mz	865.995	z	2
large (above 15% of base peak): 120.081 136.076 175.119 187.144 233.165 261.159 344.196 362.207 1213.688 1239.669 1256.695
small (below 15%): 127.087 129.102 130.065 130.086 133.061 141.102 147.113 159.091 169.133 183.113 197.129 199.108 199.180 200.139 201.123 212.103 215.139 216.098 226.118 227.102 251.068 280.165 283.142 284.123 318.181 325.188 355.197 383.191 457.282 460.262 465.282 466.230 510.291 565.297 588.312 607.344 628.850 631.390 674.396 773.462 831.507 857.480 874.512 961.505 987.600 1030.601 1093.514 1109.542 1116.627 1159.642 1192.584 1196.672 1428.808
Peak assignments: 175.119 [y1 +R] | 460.262 [y3 +K(carb)N] | 674.396 [y5 +TI] | 773.462 [y6 +V] | 874.512 [y7 +T] | 1030.601 [y9 +GV] | 1159.642 [y10 +E] | 1256.695 [y11 +P] | 628.850 [y11^2] | 261.159 [b2 +FI] | 362.207 [b3 +T] | 857.480 [b8] | 1239.669 [y11-NH3] | 344.196 [b3-H2O] | 457.282 [b4-H2O] | 233.165 [a2] | 183.113 [int(VT-H2O)] | 187.144 [int(IT-CO)] | 197.129 [int(IT-H2O)] | 199.108 [int(PE-CO)] | 201.123 [int(VT)] | 215.139 [int(IT)] | 227.102 [int(PE)] | 284.123 [int(PEG)] | 383.191 [int(PEGV)] | 120.081 [imm(F)]
Sequences that fit:
  FITIPEGVTVTIK(carb)NR (confidence 0.90)
Mods: carbamylation on K13 | Elemental formula: C78H131N21O23 | Cleavages seen: 10 of 14 | Species: Salpingoeca rosetta | Precursor neutral mass: 1729.975 Da | Residues whose order the peaks leave open: F1-I2, G7-V8, T11-I12, K13-N14

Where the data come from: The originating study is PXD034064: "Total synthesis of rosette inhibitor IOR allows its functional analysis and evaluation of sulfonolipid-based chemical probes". Protease for the digest: trypsin.